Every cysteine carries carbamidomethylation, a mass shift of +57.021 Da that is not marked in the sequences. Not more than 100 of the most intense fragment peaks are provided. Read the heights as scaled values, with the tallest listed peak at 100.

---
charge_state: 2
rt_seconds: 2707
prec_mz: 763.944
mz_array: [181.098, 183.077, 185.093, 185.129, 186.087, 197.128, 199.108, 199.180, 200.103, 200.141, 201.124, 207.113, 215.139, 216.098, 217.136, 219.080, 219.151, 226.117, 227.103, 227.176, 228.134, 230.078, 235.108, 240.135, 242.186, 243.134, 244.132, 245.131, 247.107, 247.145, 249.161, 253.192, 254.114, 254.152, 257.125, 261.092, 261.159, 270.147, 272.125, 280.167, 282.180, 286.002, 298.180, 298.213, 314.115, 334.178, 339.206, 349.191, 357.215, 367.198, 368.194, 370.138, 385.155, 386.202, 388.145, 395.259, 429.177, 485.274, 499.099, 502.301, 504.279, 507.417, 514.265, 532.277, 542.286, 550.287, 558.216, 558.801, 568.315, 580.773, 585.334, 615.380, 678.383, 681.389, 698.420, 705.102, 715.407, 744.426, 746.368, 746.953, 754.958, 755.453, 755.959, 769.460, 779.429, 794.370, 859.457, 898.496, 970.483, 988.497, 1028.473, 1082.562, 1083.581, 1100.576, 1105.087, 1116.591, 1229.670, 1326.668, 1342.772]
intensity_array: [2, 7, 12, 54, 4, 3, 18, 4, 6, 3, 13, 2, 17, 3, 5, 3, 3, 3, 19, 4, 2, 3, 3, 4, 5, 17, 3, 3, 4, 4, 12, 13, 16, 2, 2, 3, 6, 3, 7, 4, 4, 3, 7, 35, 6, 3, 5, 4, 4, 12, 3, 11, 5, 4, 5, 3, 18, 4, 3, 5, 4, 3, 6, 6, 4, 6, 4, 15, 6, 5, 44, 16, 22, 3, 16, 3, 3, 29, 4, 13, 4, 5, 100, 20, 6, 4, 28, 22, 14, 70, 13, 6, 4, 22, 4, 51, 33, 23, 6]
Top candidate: ALLLKEDEIVIDR
Est. probability: 99%
Matched intensity: 34% | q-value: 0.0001 | Neutral mass: 1525.873 Da
Identified fragments: 185.129: b2; 298.213: b3; 386.202: y3-17; 485.274: y4-17; 502.301: y4; 550.287: y9-17(2+); 558.801: y9(2+); 615.380: y5; 744.426: y6; 859.457: y7; 970.483: y8-18; 988.497: y8; 1116.591: y9; 1229.670: y10; 1342.772: y11

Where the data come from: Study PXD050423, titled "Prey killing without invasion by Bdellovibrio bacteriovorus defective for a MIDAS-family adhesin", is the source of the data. Conditions of this sample: organism: Escherichia coli prey with Bdellovibrio bacteriovorus predator; strain: B. bacteriovorus HD100 Δbd0875 on E. coli S17-1; material: empty bdelloplasts enriched by Percoll gradient; genotype: predator deletion of bd0875 (MIDAS adhesin). The sample was digested using trypsin. These are HCD spectra acquired on Q Exactive.